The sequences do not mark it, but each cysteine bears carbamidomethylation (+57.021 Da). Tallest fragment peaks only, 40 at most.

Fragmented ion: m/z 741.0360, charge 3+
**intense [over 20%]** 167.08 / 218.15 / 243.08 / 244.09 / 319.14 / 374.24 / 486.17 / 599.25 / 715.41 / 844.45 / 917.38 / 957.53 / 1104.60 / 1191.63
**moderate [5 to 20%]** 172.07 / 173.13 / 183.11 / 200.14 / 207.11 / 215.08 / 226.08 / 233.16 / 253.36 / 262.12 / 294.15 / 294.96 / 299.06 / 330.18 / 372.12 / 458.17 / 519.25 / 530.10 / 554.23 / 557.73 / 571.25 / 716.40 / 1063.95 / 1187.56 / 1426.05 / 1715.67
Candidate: (-17.03)-QMENIGNFLSFIENNLGVAK, 99%
Chemical formula: C99H153N25O31S; Calculated monoisotopic mass: 2220.0885 Da; Error: -1.0 ppm; Intensity explained: 77%; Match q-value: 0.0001; Protein: Calponin-homology (CH) domain-containing protein (NEMVEDRAFT_v1g88915, A7RPB8); Residues: 84-103; Species: Nematostella vectensis; Precursor neutral mass: 2220.086 Da; Order not shown by the fragments: Q1-M2, G6-F8, N14-L16, G17-V18, A19-K20
Matched peaks:
172.07	int(GN)
200.14	y2-H2O
215.08	a2
218.15	y2
226.08	int(EN-H2O)
243.08	b2
244.09	int(EN)
262.12	int(NF)
319.14	int(GNF)
372.12	b3
374.24	y4
458.17	a4
486.17	b4
571.25	a5
599.25	b5
715.41	y7
844.45	y8
917.38	b8
957.53	y9
1104.60	y10
1191.63	y11

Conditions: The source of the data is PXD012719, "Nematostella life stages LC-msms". Derived from Nematostella vectensis. The digestion used trypsin. Mass spectrometer Q Exactive, fragmentation HCD.